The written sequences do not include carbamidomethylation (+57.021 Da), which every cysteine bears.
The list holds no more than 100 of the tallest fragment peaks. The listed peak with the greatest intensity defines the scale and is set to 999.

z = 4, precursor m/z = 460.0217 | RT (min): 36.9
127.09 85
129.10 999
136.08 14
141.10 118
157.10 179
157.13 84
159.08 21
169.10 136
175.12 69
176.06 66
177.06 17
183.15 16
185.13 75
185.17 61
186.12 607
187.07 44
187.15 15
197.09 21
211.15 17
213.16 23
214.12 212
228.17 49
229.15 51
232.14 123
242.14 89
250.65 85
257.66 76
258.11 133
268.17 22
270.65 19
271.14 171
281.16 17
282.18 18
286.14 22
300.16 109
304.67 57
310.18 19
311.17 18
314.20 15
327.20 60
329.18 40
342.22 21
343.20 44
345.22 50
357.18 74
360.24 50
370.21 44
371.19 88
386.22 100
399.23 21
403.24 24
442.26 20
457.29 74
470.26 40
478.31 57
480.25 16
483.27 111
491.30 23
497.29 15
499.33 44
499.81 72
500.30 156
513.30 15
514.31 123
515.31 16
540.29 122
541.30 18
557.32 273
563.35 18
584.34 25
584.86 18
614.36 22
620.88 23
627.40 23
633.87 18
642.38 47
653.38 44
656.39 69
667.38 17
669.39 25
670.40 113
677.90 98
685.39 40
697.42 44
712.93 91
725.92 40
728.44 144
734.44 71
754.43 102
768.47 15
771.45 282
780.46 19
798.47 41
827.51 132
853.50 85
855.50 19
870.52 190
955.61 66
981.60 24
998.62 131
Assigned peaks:
  175.12 y1 +R
  232.14 y2 +G
  403.24 y3 +K[+43.0058]
  500.30 y4 +P
  250.65 y4++
  557.32 y5 +G
  670.40 y6 +L
  771.45 y7 +T
  870.52 y8 +V
  998.62 y9 +K
  499.81 y9++
  584.86 y11++ +AV
  642.38 y12++ +D
  677.90 y13++ +A
  734.44 y14++ +L
  157.10 b2 +GV
  271.14 b3 +N
  370.21 b4 +V
  584.34 b12++
  669.39 b14++ +LG
  386.22 y3-NH3
  483.27 y4-NH3
  242.14 y4-NH3++
  540.29 y5-NH3
  270.65 y5-NH3++
  653.38 y6-NH3
  754.43 y7-NH3
  853.50 y8-NH3
  981.60 y9-NH3
  491.30 y9-NH3++
  633.87 y12-NH3++
  725.92 y14-NH3++
  129.10 a2
  342.22 a4
  157.13 internal-LA-CO
  159.08 internal-AD-CO
  185.13 internal-LA
  185.17 internal-VL-CO
  186.12 internal-VN-CO
  187.07 internal-AD
  213.16 internal-VL
  214.12 internal-VN
  228.17 internal-VK
  258.11 internal-ADA
  268.17 internal-LGP
  286.14 internal-DAV
  300.16 internal-LAD
  327.20 internal-NVL
  357.18 internal-ADAV
  371.19 internal-LADA
  399.23 internal-VLAD
Likeliest peptide: GVNVLADAVKVTLGPK[+43.0058]GR, 80% or GVNVLADAVK[+43.0058]VTLGPKGR, 5%
The doubt is over which residue is modified.
Neutral mass: 1836.058 Da

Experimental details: Digestion: trypsin. The spectra come from Q Exactive, and fragmentation was by HCD.